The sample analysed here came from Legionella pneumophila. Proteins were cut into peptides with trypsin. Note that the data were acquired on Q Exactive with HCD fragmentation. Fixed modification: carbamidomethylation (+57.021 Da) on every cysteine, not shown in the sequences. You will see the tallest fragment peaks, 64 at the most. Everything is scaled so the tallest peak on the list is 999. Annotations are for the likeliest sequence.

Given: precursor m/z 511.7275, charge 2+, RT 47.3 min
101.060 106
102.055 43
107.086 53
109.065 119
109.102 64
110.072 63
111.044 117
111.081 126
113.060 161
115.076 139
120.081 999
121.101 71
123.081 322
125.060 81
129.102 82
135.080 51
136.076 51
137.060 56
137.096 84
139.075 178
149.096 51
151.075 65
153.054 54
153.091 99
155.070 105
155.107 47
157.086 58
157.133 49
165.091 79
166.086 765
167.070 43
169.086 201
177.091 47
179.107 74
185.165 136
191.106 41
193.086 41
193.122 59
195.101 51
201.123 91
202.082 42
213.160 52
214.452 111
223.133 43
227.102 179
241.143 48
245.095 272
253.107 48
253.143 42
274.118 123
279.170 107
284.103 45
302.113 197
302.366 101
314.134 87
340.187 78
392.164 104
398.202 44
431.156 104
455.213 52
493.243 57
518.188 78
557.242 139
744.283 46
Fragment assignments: 120.081 immonium F; 166.086 y1; 302.113 b2; 274.118 a2; 279.170 y2; 431.156 b3; 314.134 int(ESP); 340.187 int(PEL); 518.188 b4; 744.283 b6; 284.103 b2-H2O; 102.055 immonium E
Assignment: DWESPELF
Match probability: 0.95
Formula: C48H63N9O16 | Error: +1.1 ppm | Matched intensity: 36% | Observed mass: 1021.440 Da | Cleavage: one end was not made by the enzyme